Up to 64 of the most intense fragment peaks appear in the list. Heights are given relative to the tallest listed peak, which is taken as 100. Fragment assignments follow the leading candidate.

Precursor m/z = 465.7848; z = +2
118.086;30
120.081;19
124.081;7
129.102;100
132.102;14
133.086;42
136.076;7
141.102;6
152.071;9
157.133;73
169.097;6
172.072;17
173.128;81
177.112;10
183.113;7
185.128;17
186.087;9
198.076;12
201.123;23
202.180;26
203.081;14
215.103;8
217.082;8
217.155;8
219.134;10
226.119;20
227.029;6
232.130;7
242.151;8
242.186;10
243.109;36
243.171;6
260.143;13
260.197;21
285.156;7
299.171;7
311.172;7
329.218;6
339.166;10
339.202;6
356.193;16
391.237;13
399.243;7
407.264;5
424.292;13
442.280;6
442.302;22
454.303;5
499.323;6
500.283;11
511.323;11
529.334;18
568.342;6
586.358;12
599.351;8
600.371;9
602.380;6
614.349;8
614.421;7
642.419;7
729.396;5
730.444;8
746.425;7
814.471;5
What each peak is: [(118.086, "y1"), (232.130, "y2"), (730.444, "y7"), (201.123, "b2"), (329.218, "b3"), (442.302, "b4"), (529.334, "b5"), (642.419, "b6"), (215.103, "y2-NH3"), (183.113, "b2-H2O"), (424.292, "b4-H2O"), (511.323, "b5-H2O"), (173.128, "a2"), (614.421, "a6"), (285.156, "internal IGN")]
Interpretation: SLKISIGNV
Confidence: near certain
Modified residues: none | Calculated monoisotopic mass: 929.5546 Da | Precursor error: +0.5 ppm | Matched intensity: 27% | Cleavages seen: 7 of 8 | Species: Homo sapiens
Likely also present: ALNGAIMKI/2 at m/z 465.78, with y1 132.102, b2 185.128, y2 260.197, b3 299.171, b4 356.193, y3 391.237, y7 746.425

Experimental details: The sample is from Homo sapiens. Sample details: material: lung tumor tissue; clinical group: non-small cell lung carcinoma; extract: MHC class I immunoprecipitation (W6/32), eluted peptides. The analysis was done without digesting the sample with a protease. MS/MS acquired on orbitrap.